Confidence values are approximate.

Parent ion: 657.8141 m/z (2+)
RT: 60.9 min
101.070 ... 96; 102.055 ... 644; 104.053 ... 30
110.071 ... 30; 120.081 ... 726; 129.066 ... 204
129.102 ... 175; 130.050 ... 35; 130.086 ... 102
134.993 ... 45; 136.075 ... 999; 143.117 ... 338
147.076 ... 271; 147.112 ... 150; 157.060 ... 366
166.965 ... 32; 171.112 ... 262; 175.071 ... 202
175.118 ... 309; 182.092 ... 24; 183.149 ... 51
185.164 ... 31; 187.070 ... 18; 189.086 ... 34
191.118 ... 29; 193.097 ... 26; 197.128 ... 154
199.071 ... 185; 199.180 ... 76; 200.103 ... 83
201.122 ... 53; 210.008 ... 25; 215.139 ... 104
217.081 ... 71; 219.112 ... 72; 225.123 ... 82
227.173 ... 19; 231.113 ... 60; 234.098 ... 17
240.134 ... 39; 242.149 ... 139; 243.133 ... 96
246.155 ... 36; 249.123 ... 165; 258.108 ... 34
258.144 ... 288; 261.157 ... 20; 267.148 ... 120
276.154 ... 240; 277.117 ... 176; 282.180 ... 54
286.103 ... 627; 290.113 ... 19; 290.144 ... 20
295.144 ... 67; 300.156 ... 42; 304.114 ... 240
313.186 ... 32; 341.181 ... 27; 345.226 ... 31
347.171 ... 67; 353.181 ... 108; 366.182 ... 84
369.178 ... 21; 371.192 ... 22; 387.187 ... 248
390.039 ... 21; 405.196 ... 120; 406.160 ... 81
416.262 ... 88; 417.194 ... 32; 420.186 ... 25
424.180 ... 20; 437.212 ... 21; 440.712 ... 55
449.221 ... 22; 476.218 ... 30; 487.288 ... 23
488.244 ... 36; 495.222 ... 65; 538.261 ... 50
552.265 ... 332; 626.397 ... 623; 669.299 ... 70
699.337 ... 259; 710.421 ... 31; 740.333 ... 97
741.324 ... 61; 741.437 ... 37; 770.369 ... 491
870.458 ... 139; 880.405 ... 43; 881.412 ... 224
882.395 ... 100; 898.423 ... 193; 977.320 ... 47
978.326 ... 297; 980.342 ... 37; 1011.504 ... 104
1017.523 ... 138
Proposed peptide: SSELQAFFEEK
Assignment confidence: firm
Modified residues: none | Formula: C59H87N13O21 | Theoretical neutral mass: 1313.6139 Da | Precursor mass error: -0.2 ppm | Backbone bonds with an ion: 9 of 10 | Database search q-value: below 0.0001 | Protein: Uncharacterized protein (HMPREF9195_02275, A0AA87NP16) | Precursor neutral mass: 1313.614 Da | Residues the ladder does not order: none
Annotation: 147.112 y_1+; 276.154 y_2+; 405.196 y_3+; 552.265 y_4+; 699.337 y_5+; 770.369 y_6+; 898.423 y_7+; 1011.504 y_8+; 175.071 b_2+; 304.114 b_3+; 417.194 b_4+; 129.102 y_1-H2O+; 130.086 y_1-NH3+; 258.144 y_2-H2O+; 387.187 y_3-H2O+; 440.712 y_7-H2O++; 157.060 b_2-H2O+; 286.103 b_3-H2O+; 147.076 a_2+; 313.186 internal LQA; 347.171 internal QAF; 353.181 internal ELQ-H2O; 366.182 internal AFF; 371.192 internal ELQ; 406.160 internal FEE; 495.222 internal AFFE; 101.070 immonium Q; 102.055 immonium E; 120.081 immonium F

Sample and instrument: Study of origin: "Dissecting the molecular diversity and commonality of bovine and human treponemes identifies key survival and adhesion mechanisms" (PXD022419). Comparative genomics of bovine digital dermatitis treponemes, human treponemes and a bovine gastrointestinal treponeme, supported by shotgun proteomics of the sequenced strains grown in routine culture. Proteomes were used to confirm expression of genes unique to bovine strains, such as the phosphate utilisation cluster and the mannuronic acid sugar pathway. Experimental condition: material: cell pellet. For digestion, trypsin was used. These spectra were measured on Q Exactive.